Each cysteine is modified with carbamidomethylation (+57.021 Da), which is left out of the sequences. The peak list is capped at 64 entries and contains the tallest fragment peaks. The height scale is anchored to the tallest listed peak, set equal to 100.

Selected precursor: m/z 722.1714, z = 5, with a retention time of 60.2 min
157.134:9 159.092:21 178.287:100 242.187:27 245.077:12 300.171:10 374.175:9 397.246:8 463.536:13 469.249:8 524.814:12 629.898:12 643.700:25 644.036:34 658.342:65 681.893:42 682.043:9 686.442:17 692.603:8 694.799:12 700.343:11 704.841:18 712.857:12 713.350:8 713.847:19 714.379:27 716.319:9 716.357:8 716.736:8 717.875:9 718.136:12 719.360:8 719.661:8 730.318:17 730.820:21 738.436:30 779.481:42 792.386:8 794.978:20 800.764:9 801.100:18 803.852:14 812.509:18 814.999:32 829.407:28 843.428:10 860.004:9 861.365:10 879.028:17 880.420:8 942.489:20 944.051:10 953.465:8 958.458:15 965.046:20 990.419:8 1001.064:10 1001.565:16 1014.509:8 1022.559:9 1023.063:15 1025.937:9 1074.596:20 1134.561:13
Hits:
1) TNDEAHLVYCQGAFDEQAWLLIAILKPEPHK (very likely)
Mods: only the fixed ones; Monoisotopic mass: 3605.7977 Da; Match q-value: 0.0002; Protein: mRNA interferase toxin YafO (yafO, Q47157); Protein positions: 80-110; Precursor neutral mass: 3605.821 Da; Order not shown by the fragments: T1-V8, Y9-G12, L21-K31
Fragment ions:
159.092 imm. W
629.898 y11++
686.442 y12++
694.799 b12++
716.736 y18+++
730.318 b13++
730.820 b13++ 13C
779.481 y13++
803.852 b14++
814.999 y14++
861.365 b15++
879.028 y15++
880.420 b8
1001.064 y17++
1001.565 y17++ 13C
1074.596 y18++

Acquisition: The sample comes from Escherichia coli. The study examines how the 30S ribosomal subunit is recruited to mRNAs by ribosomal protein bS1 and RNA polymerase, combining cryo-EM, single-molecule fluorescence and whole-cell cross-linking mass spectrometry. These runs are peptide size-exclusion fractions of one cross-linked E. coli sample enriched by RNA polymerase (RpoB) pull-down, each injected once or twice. The sample: fraction: peptide SEC fraction 6. The proteins had been digested by trypsin. Which instrument and fragmentation? Orbitrap Fusion Lumos and HCD.